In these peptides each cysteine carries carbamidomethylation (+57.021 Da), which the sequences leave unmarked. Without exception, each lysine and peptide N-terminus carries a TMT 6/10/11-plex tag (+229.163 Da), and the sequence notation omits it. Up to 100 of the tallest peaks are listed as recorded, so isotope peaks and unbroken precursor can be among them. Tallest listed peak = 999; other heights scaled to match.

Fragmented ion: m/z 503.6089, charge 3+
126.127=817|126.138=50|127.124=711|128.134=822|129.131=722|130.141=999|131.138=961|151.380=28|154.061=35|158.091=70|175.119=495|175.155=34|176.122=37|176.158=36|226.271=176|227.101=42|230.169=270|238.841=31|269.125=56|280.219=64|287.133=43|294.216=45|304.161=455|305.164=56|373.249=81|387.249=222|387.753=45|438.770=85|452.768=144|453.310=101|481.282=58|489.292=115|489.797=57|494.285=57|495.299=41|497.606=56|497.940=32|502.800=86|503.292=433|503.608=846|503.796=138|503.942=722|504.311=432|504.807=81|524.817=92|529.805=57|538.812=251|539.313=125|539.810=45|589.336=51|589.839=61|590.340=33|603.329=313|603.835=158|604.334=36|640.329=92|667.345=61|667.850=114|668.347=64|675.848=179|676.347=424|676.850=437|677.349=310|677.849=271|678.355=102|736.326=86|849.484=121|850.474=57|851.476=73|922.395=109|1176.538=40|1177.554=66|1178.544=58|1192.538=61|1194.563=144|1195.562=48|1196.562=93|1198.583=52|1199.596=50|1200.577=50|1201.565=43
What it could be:
- KGEMTAEER | 98%
Mass error: -1.4 ppm; Share of listed intensity explained: 65%; Backbone bonds with an ion: 6 of 8; Organism: Homo sapiens; Neutral mass: 1507.805 Da
Annotation: y1 (175.12); y2 (304.16); y6 (736.33); y8 (922.40); b1^2+ (294.22); b3^2+ (387.25); b4^2+ (452.77); b6^2+ (538.81); b7^2+ (603.33); b8^2+ (667.85); y1-NH3 (158.09); y2-NH3 (287.13); b5-H2O^2+ (494.29); b6-H2O^2+ (529.81); p-H2O^3+ (497.61); p^3+ (503.61); whole tag (230.17); tag reporter (126.13); tag reporter (127.12); tag reporter (128.13); tag reporter (129.13); tag reporter (130.14); tag reporter (131.14); y1 13C (176.12); y2 13C (305.16); b3^2+ 13C (387.75); p-H2O^3+ 13C (497.94); p^3+ 13C (503.94); b6^2+ 13C (539.31); b6^2+ 13C2 (539.81); b7^2+ 13C (603.84); b7^2+ 13C2 (604.33); b8^2+ 13C (668.35)

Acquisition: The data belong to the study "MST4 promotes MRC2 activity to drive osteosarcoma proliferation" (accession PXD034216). Sample: Homo sapiens. The proteins underwent trypsin digestion. Fragmentation: HCD; instrument: Orbitrap Fusion.